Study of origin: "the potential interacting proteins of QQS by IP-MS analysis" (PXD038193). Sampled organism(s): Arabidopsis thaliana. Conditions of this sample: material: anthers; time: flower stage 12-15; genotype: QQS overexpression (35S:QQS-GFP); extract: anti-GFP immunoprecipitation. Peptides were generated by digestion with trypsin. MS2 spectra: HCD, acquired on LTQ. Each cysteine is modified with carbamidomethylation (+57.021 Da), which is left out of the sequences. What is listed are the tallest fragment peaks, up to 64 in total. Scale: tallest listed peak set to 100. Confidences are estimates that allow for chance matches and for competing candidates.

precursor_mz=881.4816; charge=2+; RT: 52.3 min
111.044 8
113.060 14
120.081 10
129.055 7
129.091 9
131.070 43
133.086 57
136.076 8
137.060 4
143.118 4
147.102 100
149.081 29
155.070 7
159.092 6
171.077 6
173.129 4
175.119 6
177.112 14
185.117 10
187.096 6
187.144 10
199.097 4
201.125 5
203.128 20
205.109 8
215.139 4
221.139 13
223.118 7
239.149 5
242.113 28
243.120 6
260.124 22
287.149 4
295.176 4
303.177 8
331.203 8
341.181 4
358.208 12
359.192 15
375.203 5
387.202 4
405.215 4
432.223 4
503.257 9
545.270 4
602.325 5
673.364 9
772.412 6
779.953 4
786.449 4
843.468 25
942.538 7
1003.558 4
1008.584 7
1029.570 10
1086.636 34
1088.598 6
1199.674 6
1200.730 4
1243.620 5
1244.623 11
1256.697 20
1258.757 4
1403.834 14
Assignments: y1 at 175.12, y3 at 303.18, y4 at 432.22, y5 at 503.26, y6 at 602.33, y7 at 673.36, y8 at 786.45, y9 at 843.47, y10 at 942.54, y11 at 1029.57, y13 at 1199.67, y14 at 1256.70, b3 at 260.12, b4 at 359.19, b2-H2O at 171.08, b3-H2O at 242.11, b4-H2O at 341.18, b6-H2O at 545.27, int. AVFG at 375.20, imm(F) at 120.08
Rank 1: STAVFGLGSVGLAVAEGAR
Assignment confidence: 99%
Modified residues: none
Elemental formula: C77H128N22O25
Monoisotopic mass: 1760.9421 Da
Bond coverage: 14 of 18